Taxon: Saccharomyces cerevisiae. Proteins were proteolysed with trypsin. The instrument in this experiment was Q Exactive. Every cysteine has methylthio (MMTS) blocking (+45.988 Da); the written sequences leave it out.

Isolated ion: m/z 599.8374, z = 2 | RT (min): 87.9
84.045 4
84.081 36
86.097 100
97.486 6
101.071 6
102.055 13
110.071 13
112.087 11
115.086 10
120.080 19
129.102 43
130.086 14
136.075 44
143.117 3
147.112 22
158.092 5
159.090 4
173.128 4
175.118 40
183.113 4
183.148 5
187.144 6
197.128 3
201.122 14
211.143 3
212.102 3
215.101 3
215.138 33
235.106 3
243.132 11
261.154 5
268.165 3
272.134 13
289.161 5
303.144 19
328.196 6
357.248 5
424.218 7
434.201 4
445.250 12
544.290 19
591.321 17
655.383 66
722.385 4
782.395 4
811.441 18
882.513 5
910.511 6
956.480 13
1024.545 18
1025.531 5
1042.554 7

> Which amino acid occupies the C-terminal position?
Arginine, symbol R.

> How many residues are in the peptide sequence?
A total of 10 residues.

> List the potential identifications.
1) [Gln->pyro-Glu]-QLYRPIGVNR - almost certain, 99%

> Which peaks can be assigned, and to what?
175.118 y1; 289.161 y2; 445.250 y4; 655.383 y6; 328.196 y6++; 544.290 b4; 811.441 b7; 910.511 b8; 1024.545 b9; 158.092 y1-NH3; 272.134 y2-NH3; 84.045 a1; 197.128 a2; 882.513 a8; 591.321 prec-NH3++; 183.148 int PI-CO; 211.143 int PI; 268.165 int PIG; 86.097 imm. L/I; 101.071 imm. Q; 112.087 imm. R-NH3; 136.075 imm. Y